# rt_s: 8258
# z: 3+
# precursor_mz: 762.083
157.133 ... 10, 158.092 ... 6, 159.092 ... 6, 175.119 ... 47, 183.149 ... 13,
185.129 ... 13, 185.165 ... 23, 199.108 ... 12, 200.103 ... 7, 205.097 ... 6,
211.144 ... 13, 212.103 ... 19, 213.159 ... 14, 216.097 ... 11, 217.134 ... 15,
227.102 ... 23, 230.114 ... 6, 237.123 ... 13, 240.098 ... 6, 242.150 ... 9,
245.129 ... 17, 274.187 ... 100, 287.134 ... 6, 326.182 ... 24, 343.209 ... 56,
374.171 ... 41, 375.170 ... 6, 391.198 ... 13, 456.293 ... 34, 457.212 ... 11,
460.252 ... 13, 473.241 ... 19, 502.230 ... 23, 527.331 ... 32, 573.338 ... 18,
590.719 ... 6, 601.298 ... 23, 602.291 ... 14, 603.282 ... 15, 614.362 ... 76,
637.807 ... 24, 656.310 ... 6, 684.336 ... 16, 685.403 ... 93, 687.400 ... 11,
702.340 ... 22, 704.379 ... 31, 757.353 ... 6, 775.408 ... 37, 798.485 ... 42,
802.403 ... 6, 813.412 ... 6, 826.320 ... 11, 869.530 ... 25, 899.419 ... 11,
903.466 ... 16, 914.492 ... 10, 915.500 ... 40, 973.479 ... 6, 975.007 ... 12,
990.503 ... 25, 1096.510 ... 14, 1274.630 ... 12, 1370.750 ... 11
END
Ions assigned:
* 614.36 = y6
* 343.21 = y3
* 175.12 = y1
* 798.49 = y8
* 374.17 = int(PEF)
* 456.29 = y4
* 527.33 = y5
* 869.53 = y9
* 326.18 = y3-17
* 601.30 = int(PEFVQ)
* 502.23 = int(PFEQ)
* 185.17 = a2
* 473.24 = int(PEFV)
* 212.10 = int(ASA-18)
* 213.16 = b2
* 1370.75 = y13
* 914.49 = b8
* 230.11 = int(ASA)
* 158.09 = y1-17
Call: VLPEFVQTPFEQALASAIPAR
Posterior probability: 99%
Lower-ranked matches: n/a
Molecular formula: C106H166N26O30; Theoretical neutral mass: 2283.2263 Da; Cleavages seen: 9 of 20; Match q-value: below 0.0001; Protein match: Uncharacterized protein (SPO0212, Q5LX10); Stretches of unproven order: V1-L2, P3-T8, P9-Q12, L14-A15, P19-A20

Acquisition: Species in the dataset: Alteromonas macleodii and Ruegeria pomeroyi DSS-3. The enzyme used for digestion was trypsin. Data were collected on Orbitrap Fusion.